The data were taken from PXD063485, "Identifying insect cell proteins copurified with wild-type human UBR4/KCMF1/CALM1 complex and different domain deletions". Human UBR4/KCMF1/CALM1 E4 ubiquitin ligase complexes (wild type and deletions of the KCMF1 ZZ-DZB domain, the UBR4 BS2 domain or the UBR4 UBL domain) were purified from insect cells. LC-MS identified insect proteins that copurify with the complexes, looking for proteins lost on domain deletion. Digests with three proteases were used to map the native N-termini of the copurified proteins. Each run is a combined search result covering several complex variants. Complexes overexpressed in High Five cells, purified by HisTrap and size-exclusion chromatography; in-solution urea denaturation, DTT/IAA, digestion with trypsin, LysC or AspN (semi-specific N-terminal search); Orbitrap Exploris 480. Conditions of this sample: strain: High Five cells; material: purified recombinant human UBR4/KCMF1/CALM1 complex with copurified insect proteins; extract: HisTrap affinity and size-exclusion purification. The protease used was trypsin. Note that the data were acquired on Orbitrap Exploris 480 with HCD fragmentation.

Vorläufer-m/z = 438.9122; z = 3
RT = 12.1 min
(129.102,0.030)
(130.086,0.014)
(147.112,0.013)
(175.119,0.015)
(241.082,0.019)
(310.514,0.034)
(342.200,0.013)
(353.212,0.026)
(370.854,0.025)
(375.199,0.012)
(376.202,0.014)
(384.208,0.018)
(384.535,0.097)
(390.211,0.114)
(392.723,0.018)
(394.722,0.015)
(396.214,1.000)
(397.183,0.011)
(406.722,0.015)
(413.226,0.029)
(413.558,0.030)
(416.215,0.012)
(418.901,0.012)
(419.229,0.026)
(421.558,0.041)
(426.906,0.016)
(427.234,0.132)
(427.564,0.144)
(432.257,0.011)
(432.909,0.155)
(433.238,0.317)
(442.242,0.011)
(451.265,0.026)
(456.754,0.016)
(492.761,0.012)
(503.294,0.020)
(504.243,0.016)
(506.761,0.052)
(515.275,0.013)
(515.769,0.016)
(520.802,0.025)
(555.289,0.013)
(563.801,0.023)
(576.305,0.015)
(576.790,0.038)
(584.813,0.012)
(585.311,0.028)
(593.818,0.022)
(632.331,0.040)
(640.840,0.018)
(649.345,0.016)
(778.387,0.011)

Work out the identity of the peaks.
y_1 +K 147.112; y_3 +ER 432.257; y_4 +A 503.294; y_5 +E 632.331; y_6++ +R 394.722; y_7++ +L 451.265; y_8+++ +R 353.212; b_5++ 342.200; b_6++ +E 406.722; b_7++ +A 442.242; b_8++ +E 506.761; b_9++ +R 584.813; y_1-H2O 129.102; y_1-NH3 130.086; y_8-NH3++ 520.802; b_2-NH3 241.082; b_3-NH3 397.183; b_9-NH3++ 576.305; prec-H2O+++ 432.909; prec-NH3+++ 433.238

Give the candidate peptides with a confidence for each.
QERLREAERK - 99%